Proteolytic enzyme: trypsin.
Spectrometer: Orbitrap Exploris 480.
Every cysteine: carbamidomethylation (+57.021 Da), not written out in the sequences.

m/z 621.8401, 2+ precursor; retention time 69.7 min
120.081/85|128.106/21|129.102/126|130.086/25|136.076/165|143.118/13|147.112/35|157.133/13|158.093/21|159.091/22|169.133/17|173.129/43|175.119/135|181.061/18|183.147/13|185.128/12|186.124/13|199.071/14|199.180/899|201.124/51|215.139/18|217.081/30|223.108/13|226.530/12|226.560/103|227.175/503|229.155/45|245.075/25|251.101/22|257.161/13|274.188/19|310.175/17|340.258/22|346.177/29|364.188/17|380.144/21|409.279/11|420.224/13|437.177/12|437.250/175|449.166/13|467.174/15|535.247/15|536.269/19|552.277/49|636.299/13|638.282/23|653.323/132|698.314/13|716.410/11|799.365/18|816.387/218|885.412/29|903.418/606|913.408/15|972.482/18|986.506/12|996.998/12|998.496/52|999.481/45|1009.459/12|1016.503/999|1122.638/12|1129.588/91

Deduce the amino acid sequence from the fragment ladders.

The precursor at m/z 621.8401, charge 2+, has a neutral mass of 1241.666 Da.

y series (read from the C-terminus; start 19.018, water plus a proton):
y1 175.119: +156.101 = R
y2 274.188: +99.069 = V
y3 437.250: +163.062 = Y
y4 552.277: +115.027 = D
y5 653.323: +101.046 = T
y6 816.387: +163.064 = Y
y7 903.418: +87.031 = S
y8 1016.503: +113.085 = L/I
y9 1129.588: +113.085 = L/I
Subtracting the last y ion from MH+: 113.08 = L/I

b-ion ladder, read starting at the N-terminus, from a single proton (1.007):
b2 227.175: +226.168 = maybe L/I + L/I
b3 340.258: +113.083 = L/I

Peptide: IILSYTDYVR | calculated mass: 1241.666 Da. Note that the steps do not separate L from I.

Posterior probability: 99%
Peak labels: {"1016.503": "y8", "199.180": "a2", "903.418": "y7", "227.175": "b2", "816.387": "y6", "437.250": "y3", "136.076": "Imm-Y", "175.119": "y1", "653.323": "y5", "1129.588": "y9", "998.496": "y8-H2O", "201.124": "internal LS", "552.277": "y4", "999.481": "y8-NH3", "173.129": "internal LS-CO", "217.081": "internal TD", "346.177": "internal LSY-H2O", "885.412": "y7-H2O", "340.258": "b3", "251.101": "internal SY", "380.144": "internal YTD", "158.093": "y1-NH3", "274.188": "y2", "799.365": "y6-NH3", "364.188": "internal LSY", "467.174": "internal SYTD", "535.247": "y4-NH3", "199.071": "internal TD-H2O", "636.299": "y5-NH3", "223.108": "internal SY-CO", "420.224": "y3-NH3", "257.161": "y2-NH3", "409.279": "b4-H2O"}